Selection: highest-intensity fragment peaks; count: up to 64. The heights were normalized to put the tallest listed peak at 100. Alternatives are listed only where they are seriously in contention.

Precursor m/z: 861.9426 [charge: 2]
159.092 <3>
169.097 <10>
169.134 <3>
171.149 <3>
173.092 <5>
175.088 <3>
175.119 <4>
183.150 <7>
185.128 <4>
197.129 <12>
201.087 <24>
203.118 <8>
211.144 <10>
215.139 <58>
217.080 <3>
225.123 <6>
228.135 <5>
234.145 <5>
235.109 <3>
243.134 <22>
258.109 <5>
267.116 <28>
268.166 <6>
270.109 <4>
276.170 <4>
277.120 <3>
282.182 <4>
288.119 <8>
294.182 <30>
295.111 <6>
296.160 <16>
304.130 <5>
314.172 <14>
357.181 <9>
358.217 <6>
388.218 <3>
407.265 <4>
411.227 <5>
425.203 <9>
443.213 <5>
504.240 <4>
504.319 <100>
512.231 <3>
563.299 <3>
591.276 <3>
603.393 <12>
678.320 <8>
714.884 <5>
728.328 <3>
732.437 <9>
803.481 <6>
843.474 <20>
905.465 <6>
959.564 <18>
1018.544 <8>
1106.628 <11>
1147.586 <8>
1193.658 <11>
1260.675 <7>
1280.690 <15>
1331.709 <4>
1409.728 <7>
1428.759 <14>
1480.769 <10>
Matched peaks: 267.116 is a2 | 1428.759 is y13 | 1147.586 is y10 | 1018.544 is y9 | 1260.675 is y11 | 905.465 is y8 | 295.111 is b2 | 234.145 is y2 | 714.884 is y13++ | 1331.709 is y12 | 563.299 is y5
Candidate peptides: {"M[Oxidation]FPALELNIDSELSK": "strong"}
Molecular formula: C76H123N17O26S
Monoisotopic mass: 1721.8546 Da
Mass error: +9.3 ppm
Share of listed intensity explained: 14%
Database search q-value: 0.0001
From protein: Adenylosuccinate synthetase (A0A8R2R9Y5)
Taxon: Bombyx mori
Residues whose order the peaks leave open: M1-F2, N8-D10, S11-L13, S14-K15
Likely also present: EIAESSFVQEVPIFK [z=2] - 243.134 is b2 | 294.182 is y2 | 314.172 is b3 | 407.265 is y3 | 443.213 is b4 | 504.319 is y4 | 959.564 is y8 | 1106.628 is y9 | 1193.658 is y10 | 1280.690 is y11 | 1409.728 is y12 | 1480.769 is y13

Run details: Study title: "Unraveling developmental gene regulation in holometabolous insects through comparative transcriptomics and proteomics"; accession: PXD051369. Derived from Bombyx mori. Recorded for this sample: material: whole animal; time: egg, freshly laid (white); stage: egg. The protease used was trypsin. The mass spectrometer used was Orbitrap Exploris 480, with HCD as the fragmentation method.